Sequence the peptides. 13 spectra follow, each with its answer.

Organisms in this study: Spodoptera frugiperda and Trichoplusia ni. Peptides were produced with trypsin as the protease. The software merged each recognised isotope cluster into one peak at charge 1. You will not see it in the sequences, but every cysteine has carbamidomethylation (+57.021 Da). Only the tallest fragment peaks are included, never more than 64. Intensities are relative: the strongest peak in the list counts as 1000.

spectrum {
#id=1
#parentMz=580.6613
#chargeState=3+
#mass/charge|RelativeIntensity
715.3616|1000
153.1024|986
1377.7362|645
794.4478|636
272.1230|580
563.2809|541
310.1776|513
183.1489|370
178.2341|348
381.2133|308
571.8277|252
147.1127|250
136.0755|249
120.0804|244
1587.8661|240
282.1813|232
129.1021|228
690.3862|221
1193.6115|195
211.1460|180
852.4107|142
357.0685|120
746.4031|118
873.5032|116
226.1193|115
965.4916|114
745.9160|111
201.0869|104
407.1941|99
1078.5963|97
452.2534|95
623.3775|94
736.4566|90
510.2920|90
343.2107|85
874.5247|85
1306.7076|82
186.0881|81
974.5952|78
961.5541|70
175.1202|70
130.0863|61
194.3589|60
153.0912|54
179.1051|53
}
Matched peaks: {"147.1127": "y1", "310.1776": "y2", "510.2920": "y4", "623.3775": "y5", "736.4566": "y6", "407.1941": "b3", "129.1021": "y1-H2O", "130.0863": "y1-NH3", "961.5541": "y8-NH3", "136.0755": "imm Y"}
Peptide call: KYDQAREILISIYK (90%)

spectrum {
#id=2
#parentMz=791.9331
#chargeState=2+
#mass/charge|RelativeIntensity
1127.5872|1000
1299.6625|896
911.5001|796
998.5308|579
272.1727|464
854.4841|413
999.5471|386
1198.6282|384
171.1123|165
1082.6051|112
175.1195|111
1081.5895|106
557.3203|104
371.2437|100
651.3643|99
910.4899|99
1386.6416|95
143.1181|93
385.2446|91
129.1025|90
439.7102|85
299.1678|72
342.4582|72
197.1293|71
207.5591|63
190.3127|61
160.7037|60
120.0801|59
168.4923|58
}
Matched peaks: {"175.1195": "y1", "272.1727": "y2", "371.2437": "y3", "557.3203": "y4", "854.4841": "y7", "911.5001": "y8", "998.5308": "y9", "1127.5872": "y10", "1198.6282": "y11", "1299.6625": "y12", "171.1123": "b2", "385.2446": "b4", "143.1181": "a2", "197.1293": "int VP"}
Peptide call: AVITAESGPTVWVPR (99%)

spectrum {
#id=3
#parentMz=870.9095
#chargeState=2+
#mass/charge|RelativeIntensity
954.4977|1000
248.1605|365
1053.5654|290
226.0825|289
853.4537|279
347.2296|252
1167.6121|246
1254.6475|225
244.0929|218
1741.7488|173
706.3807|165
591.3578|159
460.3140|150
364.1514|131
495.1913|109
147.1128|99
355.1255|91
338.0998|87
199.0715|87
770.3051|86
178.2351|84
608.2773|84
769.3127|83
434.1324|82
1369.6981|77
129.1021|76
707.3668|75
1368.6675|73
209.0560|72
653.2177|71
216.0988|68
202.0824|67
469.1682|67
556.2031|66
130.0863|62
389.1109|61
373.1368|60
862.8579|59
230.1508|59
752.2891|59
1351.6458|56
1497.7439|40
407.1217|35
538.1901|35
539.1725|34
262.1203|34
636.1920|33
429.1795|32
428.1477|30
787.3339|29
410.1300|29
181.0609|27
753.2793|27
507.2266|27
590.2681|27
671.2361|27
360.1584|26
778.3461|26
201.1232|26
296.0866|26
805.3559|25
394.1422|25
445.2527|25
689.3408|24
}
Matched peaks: {"147.1128": "y1", "248.1605": "y2", "347.2296": "y3", "460.3140": "y4", "591.3578": "y5", "706.3807": "y6", "853.4537": "y7", "954.4977": "y8", "1053.5654": "y9", "1167.6121": "y10", "1254.6475": "y11", "1497.7439": "y13", "244.0929": "b2", "373.1368": "b3", "787.3339": "b7", "129.1021": "y1-H2O", "130.0863": "y1-NH3", "230.1508": "y2-H2O", "1351.6458": "y12-NH3", "226.0825": "b2-H2O", "355.1255": "b3-H2O", "469.1682": "b4-H2O", "556.2031": "b5-H2O", "671.2361": "b6-NH3", "769.3127": "b7-H2O", "770.3051": "b7-NH3", "216.0988": "a2", "201.1232": "int VT", "202.0824": "int NS", "360.1584": "int DML", "364.1514": "int TFD", "394.1422": "int FDM", "495.1913": "int TFDM", "507.2266": "int FDML"}
Peptide call: ENENSNVTFDMLVTK (99%)

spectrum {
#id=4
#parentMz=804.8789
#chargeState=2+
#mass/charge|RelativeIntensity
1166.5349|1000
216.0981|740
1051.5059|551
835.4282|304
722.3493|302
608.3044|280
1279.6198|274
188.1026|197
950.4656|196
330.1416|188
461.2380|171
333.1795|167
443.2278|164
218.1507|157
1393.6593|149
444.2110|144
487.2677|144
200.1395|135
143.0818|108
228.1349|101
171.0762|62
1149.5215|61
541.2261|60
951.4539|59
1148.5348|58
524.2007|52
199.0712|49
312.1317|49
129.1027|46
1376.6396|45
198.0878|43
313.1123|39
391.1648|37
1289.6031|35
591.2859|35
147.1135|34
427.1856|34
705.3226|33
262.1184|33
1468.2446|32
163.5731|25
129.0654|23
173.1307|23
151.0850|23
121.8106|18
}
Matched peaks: {"147.1135": "y1", "218.1507": "y2", "333.1795": "y3", "461.2380": "y4", "608.3044": "y5", "722.3493": "y6", "835.4282": "y7", "950.4656": "y8", "1051.5059": "y9", "1166.5349": "y10", "1279.6198": "y11", "1393.6593": "y12", "216.0981": "b2", "330.1416": "b3", "443.2278": "b4", "1148.5348": "b10", "129.1027": "y1-H2O", "200.1395": "y2-H2O", "444.2110": "y4-NH3", "591.2859": "y5-NH3", "705.3226": "y6-NH3", "1149.5215": "y10-NH3", "1376.6396": "y12-NH3", "198.0878": "b2-H2O", "199.0712": "b2-NH3", "312.1317": "b3-H2O", "313.1123": "b3-NH3", "541.2261": "b5-NH3", "188.1026": "a2", "228.1349": "int NL", "262.1184": "int NF", "391.1648": "int FQD"}
Peptide call: NTNLDTDLNFQDAK (99%)

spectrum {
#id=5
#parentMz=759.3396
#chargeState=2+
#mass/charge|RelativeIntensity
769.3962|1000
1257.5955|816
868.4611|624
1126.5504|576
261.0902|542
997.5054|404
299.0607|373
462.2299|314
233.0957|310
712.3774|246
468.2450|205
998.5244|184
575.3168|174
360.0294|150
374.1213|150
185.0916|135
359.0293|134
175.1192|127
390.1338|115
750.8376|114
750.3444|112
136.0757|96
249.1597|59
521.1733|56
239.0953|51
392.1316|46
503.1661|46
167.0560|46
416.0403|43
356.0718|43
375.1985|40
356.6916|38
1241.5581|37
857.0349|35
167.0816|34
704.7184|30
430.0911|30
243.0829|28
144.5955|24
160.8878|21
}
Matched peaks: {"175.1192": "y1", "375.1985": "y3", "462.2299": "y4", "575.3168": "y5", "712.3774": "y6", "356.6916": "y6++", "769.3962": "y7", "868.4611": "y8", "997.5054": "y9", "1126.5504": "y10", "1257.5955": "y11", "261.0902": "b2", "392.1316": "b3", "521.1733": "b4", "243.0829": "b2-H2O", "374.1213": "b3-H2O", "503.1661": "b4-H2O", "233.0957": "a2", "750.3444": "precursor-H2O++", "750.8376": "precursor-NH3++", "390.1338": "int MEE"}
Peptide call: EMMEEVGHLSAER (99%)

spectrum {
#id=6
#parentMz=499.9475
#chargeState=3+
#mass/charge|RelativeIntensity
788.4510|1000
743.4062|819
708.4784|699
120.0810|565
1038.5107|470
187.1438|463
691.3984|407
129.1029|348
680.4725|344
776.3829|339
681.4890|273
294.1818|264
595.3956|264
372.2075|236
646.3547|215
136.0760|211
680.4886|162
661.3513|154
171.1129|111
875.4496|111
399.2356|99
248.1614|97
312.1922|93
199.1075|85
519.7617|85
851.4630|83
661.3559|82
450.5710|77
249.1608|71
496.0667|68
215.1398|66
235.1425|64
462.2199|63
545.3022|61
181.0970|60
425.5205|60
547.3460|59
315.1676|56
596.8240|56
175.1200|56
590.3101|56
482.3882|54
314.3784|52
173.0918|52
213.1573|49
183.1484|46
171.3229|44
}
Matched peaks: {"175.1200": "y1", "545.3022": "y5", "646.3547": "y6", "743.4062": "y7", "372.2075": "y7++", "173.0918": "b2", "315.1676": "y6-NH3++"}
Peptide call: TAASPLTLPTSPSVR (90%)

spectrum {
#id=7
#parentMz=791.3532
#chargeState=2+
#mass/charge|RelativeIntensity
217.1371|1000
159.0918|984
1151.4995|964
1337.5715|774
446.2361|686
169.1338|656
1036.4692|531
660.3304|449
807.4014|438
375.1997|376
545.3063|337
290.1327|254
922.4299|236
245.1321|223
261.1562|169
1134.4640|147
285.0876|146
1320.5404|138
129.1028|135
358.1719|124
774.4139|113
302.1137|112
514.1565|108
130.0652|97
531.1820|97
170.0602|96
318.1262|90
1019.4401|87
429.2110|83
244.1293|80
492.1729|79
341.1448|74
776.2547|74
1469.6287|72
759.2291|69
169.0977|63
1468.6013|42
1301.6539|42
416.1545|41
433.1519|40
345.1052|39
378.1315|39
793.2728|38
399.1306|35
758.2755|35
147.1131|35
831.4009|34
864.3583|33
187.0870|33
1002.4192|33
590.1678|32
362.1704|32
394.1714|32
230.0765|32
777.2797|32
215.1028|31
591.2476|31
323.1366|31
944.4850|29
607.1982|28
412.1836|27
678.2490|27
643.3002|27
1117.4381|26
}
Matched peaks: {"147.1131": "y1", "261.1562": "y2", "375.1997": "y3", "446.2361": "y4", "545.3063": "y5", "660.3304": "y6", "807.4014": "y7", "922.4299": "y8", "1036.4692": "y9", "1151.4995": "y10", "1337.5715": "y11", "245.1321": "b2", "129.1028": "y1-H2O", "244.1293": "y2-NH3", "358.1719": "y3-NH3", "429.2110": "y4-NH3", "643.3002": "y6-NH3", "1019.4401": "y9-NH3", "1134.4640": "y10-NH3", "1320.5404": "y11-NH3", "758.2755": "b6-NH3", "217.1371": "a2", "215.1028": "int DV", "230.0765": "int DN", "290.1327": "int MW-CO", "302.1137": "int WD", "318.1262": "int MW", "345.1052": "int DND", "362.1704": "int FDV", "378.1315": "int DFD", "416.1545": "int WDN", "433.1519": "int MWD", "492.1729": "int DNDF", "531.1820": "int WDND", "159.0918": "imm W"}
Peptide call: IMWDNDFDVANNK (99%)

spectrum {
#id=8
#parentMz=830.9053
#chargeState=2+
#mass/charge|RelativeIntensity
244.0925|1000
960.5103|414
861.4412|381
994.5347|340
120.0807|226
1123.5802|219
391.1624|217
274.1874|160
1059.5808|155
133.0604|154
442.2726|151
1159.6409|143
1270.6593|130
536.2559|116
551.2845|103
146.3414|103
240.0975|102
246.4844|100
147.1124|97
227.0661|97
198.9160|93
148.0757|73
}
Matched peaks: {"147.1124": "y1", "994.5347": "y8", "1123.5802": "y9", "1270.6593": "y10", "244.0925": "b2", "391.1624": "b3", "442.2726": "y4-NH3", "227.0661": "b2-NH3", "536.2559": "int YMIQ", "120.0807": "imm F"}
Peptide call: DQFFEYMIQQAIK (90%)

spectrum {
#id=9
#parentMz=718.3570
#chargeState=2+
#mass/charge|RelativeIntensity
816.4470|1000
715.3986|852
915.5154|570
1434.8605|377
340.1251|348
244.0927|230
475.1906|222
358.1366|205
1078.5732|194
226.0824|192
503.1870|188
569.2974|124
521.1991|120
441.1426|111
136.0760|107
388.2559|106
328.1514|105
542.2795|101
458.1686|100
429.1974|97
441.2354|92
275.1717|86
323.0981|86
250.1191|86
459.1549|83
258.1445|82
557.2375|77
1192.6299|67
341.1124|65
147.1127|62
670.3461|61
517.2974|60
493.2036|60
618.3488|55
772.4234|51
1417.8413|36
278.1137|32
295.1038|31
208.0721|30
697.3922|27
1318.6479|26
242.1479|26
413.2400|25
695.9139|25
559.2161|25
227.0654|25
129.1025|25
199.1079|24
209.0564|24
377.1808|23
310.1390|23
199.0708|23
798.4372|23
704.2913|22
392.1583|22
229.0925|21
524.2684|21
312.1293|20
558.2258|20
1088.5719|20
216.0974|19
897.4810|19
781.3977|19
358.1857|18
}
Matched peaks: {"147.1127": "y1", "275.1717": "y2", "388.2559": "y3", "517.2974": "y4", "618.3488": "y5", "715.3986": "y6", "816.4470": "y7", "915.5154": "y8", "1078.5732": "y9", "1192.6299": "y10", "244.0927": "b2", "358.1366": "b3", "521.1991": "b4", "129.1025": "y1-H2O", "258.1445": "y2-NH3", "697.3922": "y6-H2O", "798.4372": "y7-H2O", "226.0824": "b2-H2O", "227.0654": "b2-NH3", "340.1251": "b3-H2O", "341.1124": "b3-NH3", "503.1870": "b4-H2O", "704.2913": "b6-NH3", "216.0974": "a2", "493.2036": "a4", "199.1079": "int TP", "229.0925": "int NN", "242.1479": "int IQ", "250.1191": "int NY-CO", "278.1137": "int NY", "310.1390": "int PTE-H2O", "328.1514": "int PTE", "377.1808": "int NYV", "392.1583": "int NNY", "429.1974": "int TPTE", "441.2354": "int PTEI", "569.2974": "int PTEIQ", "136.0760": "imm Y"}
Peptide call: ENNYVTPTEIQK (99%)

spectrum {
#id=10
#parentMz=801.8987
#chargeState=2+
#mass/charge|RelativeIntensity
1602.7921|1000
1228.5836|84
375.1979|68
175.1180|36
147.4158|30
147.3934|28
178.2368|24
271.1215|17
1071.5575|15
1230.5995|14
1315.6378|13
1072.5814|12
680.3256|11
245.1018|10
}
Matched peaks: {"175.1180": "y1", "375.1979": "y3", "1315.6378": "y11", "1228.5836": "b10", "271.1215": "b2-NH3", "1602.7921": "precursor"}
Peptide call: MRDELVQQIDAER (90%)

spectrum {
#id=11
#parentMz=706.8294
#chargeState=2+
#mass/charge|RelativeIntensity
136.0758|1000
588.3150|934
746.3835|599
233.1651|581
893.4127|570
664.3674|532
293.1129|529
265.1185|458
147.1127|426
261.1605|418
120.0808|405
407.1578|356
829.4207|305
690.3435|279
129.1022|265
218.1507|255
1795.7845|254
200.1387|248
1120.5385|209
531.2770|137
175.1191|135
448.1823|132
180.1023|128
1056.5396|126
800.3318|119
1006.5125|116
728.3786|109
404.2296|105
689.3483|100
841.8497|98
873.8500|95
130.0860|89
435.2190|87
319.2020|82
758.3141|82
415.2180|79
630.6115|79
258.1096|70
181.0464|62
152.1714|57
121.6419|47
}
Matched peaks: {"147.1127": "y1", "218.1507": "y2", "404.2296": "y3", "588.3150": "y5", "689.3483": "y6", "746.3835": "y7", "893.4127": "y8", "1006.5125": "y9", "1120.5385": "y10", "293.1129": "b2", "407.1578": "b3", "129.1022": "y1-H2O", "130.0860": "y1-NH3", "200.1387": "y2-H2O", "728.3786": "y7-H2O", "829.4207": "y8-CH4SO", "265.1185": "a2", "136.0758": "imm Y"}
Peptide call: YENLM[Oxidation]GTPSWAK (99%)

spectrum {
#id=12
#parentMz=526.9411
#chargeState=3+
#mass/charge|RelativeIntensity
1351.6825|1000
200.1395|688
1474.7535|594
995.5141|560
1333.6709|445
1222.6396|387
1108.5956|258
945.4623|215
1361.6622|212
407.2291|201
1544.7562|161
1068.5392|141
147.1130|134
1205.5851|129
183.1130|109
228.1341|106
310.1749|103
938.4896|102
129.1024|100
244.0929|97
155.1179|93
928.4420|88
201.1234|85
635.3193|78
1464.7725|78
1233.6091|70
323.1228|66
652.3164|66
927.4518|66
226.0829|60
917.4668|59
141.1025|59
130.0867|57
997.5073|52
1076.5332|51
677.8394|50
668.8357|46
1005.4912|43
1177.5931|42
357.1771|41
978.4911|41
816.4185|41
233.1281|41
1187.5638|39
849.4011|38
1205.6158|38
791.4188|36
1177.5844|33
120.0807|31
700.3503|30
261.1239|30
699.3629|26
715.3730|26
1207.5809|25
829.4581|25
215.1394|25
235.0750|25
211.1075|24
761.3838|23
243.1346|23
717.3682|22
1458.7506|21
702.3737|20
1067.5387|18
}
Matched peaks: {"147.1130": "y1", "310.1749": "y2", "407.2291": "y3", "635.3193": "y5", "791.4188": "y6", "938.4896": "y7", "995.5141": "y8", "1108.5956": "y9", "1222.6396": "y10", "1351.6825": "y11", "1464.7725": "y12", "228.1341": "b2", "357.1771": "b3", "129.1024": "y1-H2O", "130.0867": "y1-NH3", "261.1239": "y4-NH3++", "978.4911": "y8-NH3", "1205.6158": "y10-NH3", "1333.6709": "y11-H2O", "211.1075": "b2-NH3", "200.1395": "a2", "215.1394": "int IE-CO", "226.0829": "int EN-H2O", "243.1346": "int IE", "244.0929": "int EN", "120.0807": "imm F"}
Peptide call: NIENLGFRPMPYK (99%)

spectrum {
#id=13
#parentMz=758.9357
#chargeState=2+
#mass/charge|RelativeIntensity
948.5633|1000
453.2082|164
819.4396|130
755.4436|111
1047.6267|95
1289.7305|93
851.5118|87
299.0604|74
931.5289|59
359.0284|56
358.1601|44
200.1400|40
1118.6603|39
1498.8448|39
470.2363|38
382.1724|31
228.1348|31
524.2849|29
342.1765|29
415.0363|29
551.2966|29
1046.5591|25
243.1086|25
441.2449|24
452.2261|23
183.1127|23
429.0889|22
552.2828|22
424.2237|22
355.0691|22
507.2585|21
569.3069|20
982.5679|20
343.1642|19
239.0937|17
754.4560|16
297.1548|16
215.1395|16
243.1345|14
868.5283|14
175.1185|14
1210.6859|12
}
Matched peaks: {"175.1185": "y1", "754.4560": "y8", "851.5118": "y9", "948.5633": "y10", "1047.6267": "y11", "1118.6603": "y12", "1289.7305": "y14", "228.1348": "b2", "470.2363": "b5", "569.3069": "b6", "931.5289": "y10-NH3", "382.1724": "b4-NH3", "452.2261": "b5-H2O", "453.2082": "b5-NH3", "551.2966": "b6-H2O", "552.2828": "b6-NH3", "200.1400": "a2", "243.1086": "int GNA", "342.1765": "int VGNA"}
Peptide call: QVGNAVPPPLGAALGR (90%)